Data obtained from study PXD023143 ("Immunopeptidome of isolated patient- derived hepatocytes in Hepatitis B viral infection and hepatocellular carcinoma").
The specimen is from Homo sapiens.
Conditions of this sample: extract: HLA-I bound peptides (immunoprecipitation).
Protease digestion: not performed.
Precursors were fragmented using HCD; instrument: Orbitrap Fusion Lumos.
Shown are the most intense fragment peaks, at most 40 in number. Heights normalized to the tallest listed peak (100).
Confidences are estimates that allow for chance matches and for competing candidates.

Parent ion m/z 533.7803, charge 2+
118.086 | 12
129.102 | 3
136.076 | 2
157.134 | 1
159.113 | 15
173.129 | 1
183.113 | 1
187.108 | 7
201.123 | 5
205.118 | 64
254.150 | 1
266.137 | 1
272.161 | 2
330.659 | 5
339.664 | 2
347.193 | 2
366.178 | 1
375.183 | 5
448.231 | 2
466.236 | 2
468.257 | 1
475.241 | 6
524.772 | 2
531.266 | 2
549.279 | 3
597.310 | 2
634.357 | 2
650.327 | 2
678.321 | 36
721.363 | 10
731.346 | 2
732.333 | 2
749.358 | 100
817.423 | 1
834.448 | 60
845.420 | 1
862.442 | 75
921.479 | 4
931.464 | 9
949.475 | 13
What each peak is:
118.086 y1+
205.118 y2+
448.231 b3+
549.279 b4+
678.321 b5+
339.664 b5++
749.358 b6+
375.183 b6++
862.442 b7+
949.475 b8+
475.241 b8++
187.108 y2-H2O+
531.266 b4-H2O+
266.137 b4-H2O++
330.659 b5-H2O++
731.346 b6-H2O+
732.333 b6-NH3+
366.178 b6-H2O++
845.420 b7-NH3+
931.464 b8-H2O+
466.236 b8-H2O++
650.327 a5+
721.363 a6+
834.448 a7+
921.479 a8+
524.772 parent-H2O++
173.129 IS-CO internal
183.113 IS-H2O internal
201.123 IS internal
254.150 AIS-H2O internal
272.161 AIS internal
136.076 immonium Y
What it could be:
* RQYTEAISV	99%
Chemical formula: C46H75N13O16 | Precursor mass error: +0.5 ppm | Bonds covered: 6 of 8 | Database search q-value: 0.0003 | From protein: CCR4-NOT transcription complex subunit 10 (CNOT10, Q9H9A5) | Protein positions: 124-132 | Organism: Homo sapiens | Precursor neutral mass: 1065.546 Da